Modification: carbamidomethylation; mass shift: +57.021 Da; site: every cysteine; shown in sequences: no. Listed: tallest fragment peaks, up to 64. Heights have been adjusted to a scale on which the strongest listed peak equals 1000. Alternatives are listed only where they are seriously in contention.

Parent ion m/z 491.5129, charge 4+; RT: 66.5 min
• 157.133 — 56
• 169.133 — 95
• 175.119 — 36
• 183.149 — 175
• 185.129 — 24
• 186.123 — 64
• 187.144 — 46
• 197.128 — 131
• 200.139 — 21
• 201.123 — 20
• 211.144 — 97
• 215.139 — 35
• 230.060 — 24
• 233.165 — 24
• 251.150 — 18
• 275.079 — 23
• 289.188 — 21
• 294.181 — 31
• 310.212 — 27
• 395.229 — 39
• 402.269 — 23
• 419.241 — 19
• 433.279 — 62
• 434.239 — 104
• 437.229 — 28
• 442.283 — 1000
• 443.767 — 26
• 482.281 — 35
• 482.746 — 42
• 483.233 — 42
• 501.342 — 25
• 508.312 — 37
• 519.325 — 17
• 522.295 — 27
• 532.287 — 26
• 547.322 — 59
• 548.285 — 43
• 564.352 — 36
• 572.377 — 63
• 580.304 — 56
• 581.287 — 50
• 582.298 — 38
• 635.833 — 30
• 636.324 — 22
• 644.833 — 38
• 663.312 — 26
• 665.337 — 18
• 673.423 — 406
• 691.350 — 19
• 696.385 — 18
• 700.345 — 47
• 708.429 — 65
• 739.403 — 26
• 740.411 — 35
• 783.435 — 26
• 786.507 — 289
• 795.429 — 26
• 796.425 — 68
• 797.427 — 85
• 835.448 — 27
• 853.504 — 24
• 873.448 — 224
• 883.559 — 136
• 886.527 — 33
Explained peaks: 175.119 [y1] | 200.139 [b2] | 419.241 [y3] | 434.239 [b4] | 437.229 [y7(2+)] | 519.325 [a5] | 547.322 [b5] | 548.285 [y4] | 580.304 [y10(2+)] | 635.833 [y11-18(2+)] | 636.324 [y11-17(2+)] | 644.833 [y11(2+)] | 663.312 [y5] | 700.345 [y12-17(2+)] | 873.448 [y7]
Peptide: KAAYLQETGKPLDEMLR - near certain
Calculated monoisotopic mass: 1962.0244 Da
Precursor mass error: -1.0 ppm
Matched intensity: 17%
Bonds covered: 10 of 16
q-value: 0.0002
Specificity: one end was not made by the enzyme
Residues the ladder does not order: K1-A2, A3-Y4, T8-K10, P11-L12, M15-L16

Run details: The biological source of the sample is Cricetulus griseus. Conditions of this sample: strain: CHO-K1 (monoclonal antibody producing); material: cells; medium: SFM-II; treatment: temperature shift to 31 °C. Proteins were subjected to digestion with trypsin. These are HCD spectra acquired on Orbitrap Eclipse.